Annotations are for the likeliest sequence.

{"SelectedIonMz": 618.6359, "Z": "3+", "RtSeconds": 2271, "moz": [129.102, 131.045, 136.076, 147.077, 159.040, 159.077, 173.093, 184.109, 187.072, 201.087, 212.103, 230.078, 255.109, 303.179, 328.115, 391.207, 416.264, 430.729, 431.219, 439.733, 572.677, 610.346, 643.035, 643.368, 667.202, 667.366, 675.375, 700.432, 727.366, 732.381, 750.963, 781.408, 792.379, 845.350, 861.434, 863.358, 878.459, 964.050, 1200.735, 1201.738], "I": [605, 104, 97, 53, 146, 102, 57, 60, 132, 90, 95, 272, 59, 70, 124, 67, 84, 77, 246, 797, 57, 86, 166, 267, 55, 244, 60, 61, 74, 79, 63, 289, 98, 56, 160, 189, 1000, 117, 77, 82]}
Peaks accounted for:
m/z 147.077: y1 +Q
m/z 303.179: y2 +R
m/z 416.264: y3 +I
m/z 610.346: y5 +GH
m/z 667.366: y6 +G
m/z 781.408: y7 +N
m/z 391.207: y7^2
m/z 878.459: y8 +P
m/z 439.733: y8^2
m/z 863.358: b8
m/z 861.434: y8-NH3
m/z 431.219: y8-NH3^2
m/z 845.350: b8-H2O
m/z 184.109: int(PN-CO)
m/z 212.103: int(PN)
Peptide: DEKMQSSGIPNGGHIRQ (firm, 99%)
PTMs: none | Bonds covered: 8 of 16 | Observed mass: 1852.886 Da | Stretches of unproven order: D1-G8, G13-H14

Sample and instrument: Cleavage enzyme: Asp-N. Instrument used: Orbitrap Exploris 480. Fragmentation used: HCD.